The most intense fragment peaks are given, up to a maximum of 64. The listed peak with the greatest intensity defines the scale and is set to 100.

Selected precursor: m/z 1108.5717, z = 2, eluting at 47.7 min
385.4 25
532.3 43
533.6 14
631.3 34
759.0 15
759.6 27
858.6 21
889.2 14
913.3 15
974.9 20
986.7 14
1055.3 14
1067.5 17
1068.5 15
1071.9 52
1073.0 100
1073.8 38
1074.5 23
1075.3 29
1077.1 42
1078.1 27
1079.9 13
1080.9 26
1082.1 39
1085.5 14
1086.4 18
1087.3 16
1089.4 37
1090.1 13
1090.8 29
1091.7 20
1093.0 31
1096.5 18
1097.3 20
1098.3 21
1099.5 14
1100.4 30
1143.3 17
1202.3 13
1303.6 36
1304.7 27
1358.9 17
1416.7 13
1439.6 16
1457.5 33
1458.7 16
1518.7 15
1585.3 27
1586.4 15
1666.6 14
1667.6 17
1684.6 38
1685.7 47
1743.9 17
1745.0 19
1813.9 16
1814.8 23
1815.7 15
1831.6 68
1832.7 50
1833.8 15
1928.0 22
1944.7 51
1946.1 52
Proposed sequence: AWTNPETLTESQVQVFLPR 99%
Mods: none; Elemental formula: C100H154N26O31; Monoisotopic mass: 2215.1273 Da; Precursor error: +0.7 ppm; Intensity explained: 46%; Order not shown by the fragments: W2-N4, P5-T7, T9-E10, S11-Q12, P18-R19
Assignments: y4+ 532.3, y5+ 631.3, y13++ or y6+ 759.6, y7+ 858.6, b8+ 913.3, y18++ 1073.0, b10+ 1143.3, y10+ or a11+ 1202.3, y11+ 1303.6, y11+ iso1 1304.7, y12+ 1416.7, b13-H2O+ 1439.6, b13+ 1457.5, b13+ iso1 1458.7, b15-H2O+ 1666.6, b15-NH3+ 1667.6, b15+ 1684.6, b15+ iso1 1685.7, y15+ 1743.9, y15+ iso1 1745.0, b16-NH3+ 1814.8, b16-NH3+ iso1 1815.7, b16+ 1831.6, b16+ iso1 1832.7, b17+ 1944.7

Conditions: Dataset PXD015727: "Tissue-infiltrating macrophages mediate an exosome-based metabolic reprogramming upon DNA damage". Material from Mus musculus was analysed. Experimental condition: run type: fraction series; material: bone marrow-derived macrophage conditioned medium; medium: serum-free medium; time: 24 hours culture; extract: SDS-PAGE gel slices, in-gel trypsin digest. Proteolytic enzyme: trypsin. These spectra were measured on LTQ Orbitrap. Low-resolution MS/MS; allow 0.5 m/z on fragment masses.